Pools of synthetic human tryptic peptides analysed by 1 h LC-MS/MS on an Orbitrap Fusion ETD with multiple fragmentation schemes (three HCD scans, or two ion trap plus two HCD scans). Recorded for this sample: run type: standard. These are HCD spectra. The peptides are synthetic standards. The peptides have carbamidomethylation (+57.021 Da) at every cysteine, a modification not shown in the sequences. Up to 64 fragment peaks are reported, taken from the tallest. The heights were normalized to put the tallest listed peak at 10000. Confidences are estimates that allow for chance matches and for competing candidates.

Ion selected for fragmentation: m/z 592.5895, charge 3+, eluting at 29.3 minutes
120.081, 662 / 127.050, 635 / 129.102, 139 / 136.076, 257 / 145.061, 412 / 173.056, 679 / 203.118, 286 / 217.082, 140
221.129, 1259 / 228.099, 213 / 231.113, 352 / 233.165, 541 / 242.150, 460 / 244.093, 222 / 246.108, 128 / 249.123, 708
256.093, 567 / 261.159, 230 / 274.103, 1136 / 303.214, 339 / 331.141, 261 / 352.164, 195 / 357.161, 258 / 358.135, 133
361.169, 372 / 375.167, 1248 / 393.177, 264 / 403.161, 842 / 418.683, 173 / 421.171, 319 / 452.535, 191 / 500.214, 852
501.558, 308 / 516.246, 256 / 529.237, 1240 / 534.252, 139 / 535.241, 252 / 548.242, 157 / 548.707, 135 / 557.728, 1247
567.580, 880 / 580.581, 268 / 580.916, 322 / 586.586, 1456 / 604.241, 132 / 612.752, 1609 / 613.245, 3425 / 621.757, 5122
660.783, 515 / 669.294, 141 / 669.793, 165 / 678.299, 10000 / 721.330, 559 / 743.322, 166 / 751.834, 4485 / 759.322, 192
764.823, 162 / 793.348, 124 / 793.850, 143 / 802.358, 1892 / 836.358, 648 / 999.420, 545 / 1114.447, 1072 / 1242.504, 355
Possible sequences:
1. GDTFIQDYDECERK [very strong, 99%]
Modified residues: only the fixed ones
Measured neutral mass: 1774.747 Da
Residues whose order the peaks leave open: G1-D2, E10-E12, R13-K14
Fragment annotation: y2 +RK (303.214); y5 +ECE (721.330); y5++ (361.169); y6 +D (836.358); y6++ (418.683); y7 +Y (999.420); y7++ (500.214); y8 +D (1114.447); y8++ (557.728); y9 +Q (1242.504); y9++ (621.757); y10++ +I (678.299); y11++ +F (751.834); y11+++ (501.558); y12++ +T (802.358); y12+++ (535.241); b2 +GD (173.056); b3 +T (274.103); b4 +F (421.171); b5 +I (534.252); y1-H2O (129.102); y5-H2O++ (352.164); y9-H2O++ (612.752); y9-NH3++ (613.245); y10-H2O++ (669.294); y11-NH3++ (743.322); y12-H2O++ (793.348); y12-NH3++ (793.850); b3-H2O (256.093); b4-H2O (403.161); b5-H2O (516.246); a2 (145.061); a3 (246.108); a4 (393.177); parent-H2O+++ (586.586); internal-DT (217.082); internal-TF-CO (221.129); internal-TF-H2O (231.113); internal-FI-CO (233.165); internal-IQ (242.150); internal-QD (244.093); internal-TF (249.123); internal-FI (261.159); imm. F (120.081); imm. Y (136.076); y10-H2O++ iso1 (669.793)